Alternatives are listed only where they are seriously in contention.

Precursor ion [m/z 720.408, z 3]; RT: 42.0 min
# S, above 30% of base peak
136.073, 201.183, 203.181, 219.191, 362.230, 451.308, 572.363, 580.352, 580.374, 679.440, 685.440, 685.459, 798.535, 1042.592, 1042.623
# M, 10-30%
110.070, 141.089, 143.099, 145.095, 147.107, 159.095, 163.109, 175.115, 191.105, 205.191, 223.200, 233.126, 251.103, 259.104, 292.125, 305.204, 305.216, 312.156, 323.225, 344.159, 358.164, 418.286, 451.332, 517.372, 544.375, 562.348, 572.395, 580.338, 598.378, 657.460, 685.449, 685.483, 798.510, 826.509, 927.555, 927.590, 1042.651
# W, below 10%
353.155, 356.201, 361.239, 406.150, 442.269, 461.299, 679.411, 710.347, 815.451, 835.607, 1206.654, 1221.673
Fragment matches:
y2 580.352
y3 679.440
y4 826.509
b1 362.230
b3 572.363
b4 685.459
b5 798.535
b6 927.590
b7 1042.623
y2-H2O 562.348
a3 544.375
a4 657.460
int. LED 358.164
immonium Y 136.073
tag ion 305.216
Matches:
1. (itraq8)-GPILLEDYQFVEK(itraq8) (0.99)
Mods: an iTRAQ 8-plex tag on the N-terminus and an iTRAQ 8-plex tag on K13
Backbone bonds with an ion: 9 of 12
From protein: Catalase (Ahy_A08g037744, A0A445BRP0)
Measured neutral mass: 2158.202 Da
Stretches of unproven order: P2-I3, Y8-Q9, E12-K13

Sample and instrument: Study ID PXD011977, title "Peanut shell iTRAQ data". The sample is from Arachis hypogaea. Sample details: run type: fraction series; material: shell; extract: high-pH reversed-phase peptide fraction; itraq channels: mixed treatment conditions. Peptides were produced with trypsin as the protease. Data acquired on TripleTOF 5600.